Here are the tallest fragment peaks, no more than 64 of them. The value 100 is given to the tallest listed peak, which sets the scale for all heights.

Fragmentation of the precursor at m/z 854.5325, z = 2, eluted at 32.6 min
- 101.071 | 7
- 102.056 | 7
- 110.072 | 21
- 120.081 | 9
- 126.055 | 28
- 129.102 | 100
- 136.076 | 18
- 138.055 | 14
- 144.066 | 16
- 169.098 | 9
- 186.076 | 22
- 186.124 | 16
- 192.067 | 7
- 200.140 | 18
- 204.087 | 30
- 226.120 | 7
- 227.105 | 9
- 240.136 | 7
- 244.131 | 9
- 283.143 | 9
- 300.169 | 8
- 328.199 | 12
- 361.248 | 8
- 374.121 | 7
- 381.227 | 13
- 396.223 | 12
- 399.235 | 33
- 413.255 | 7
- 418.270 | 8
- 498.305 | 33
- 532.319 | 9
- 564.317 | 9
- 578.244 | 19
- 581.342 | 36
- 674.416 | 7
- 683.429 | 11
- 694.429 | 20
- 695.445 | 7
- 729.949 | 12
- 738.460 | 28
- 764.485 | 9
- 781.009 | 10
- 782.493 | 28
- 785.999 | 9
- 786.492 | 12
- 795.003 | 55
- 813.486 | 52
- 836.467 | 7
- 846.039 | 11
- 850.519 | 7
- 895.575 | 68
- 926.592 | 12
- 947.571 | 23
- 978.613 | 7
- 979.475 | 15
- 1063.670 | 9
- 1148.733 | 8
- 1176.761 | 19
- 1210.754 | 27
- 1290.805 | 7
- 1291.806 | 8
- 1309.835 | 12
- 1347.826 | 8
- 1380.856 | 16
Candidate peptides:
#1 GAAKAVGKVIPALNGKLT	almost certain, 99%
Chemical formula: C77H138N22O21 | Bond coverage: 12 of 17 | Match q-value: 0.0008 | Protein match: Glyceraldehyde-3-phosphate dehydrogenase (LOC103516640, A0A1S4EKC4) | Measured neutral mass: 1707.050 Da | Order taken from the database: G1-K4, G7-K8, P11-A12
Fragment annotation: a2+ 101.071; y1-H2O+ 102.056; internal PA 169.098; internal GK 186.124; internal AK 200.140; internal NGK 300.169; b4+ 328.199; y3+ 361.248; b5-H2O+ 381.227; b5+ 399.235; internal LNGK 413.255; y4+ 418.270; b6+ 498.305; y5+ 532.319; internal PALNGK 581.342; b15++ 674.416; b8+ 683.429; b16-NH3++ 729.949; b16++ 738.460; b9-H2O+ 764.485; b9+ 782.493; b17-H2O++ 785.999; b17-NH3++ 786.492; b17++ 795.003; y8+ 813.486; b10+ 895.575; b12+ 1063.670; b13+ 1176.761; y12+ 1210.754; b14+ 1290.805; y13-H2O+ 1291.806; y13+ 1309.835; b15+ 1347.826; y14+ 1380.856

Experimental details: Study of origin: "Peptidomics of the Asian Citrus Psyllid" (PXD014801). The specimen is from Diaphorina citri. Protease digestion: not performed. Instrument = Orbitrap Fusion Lumos.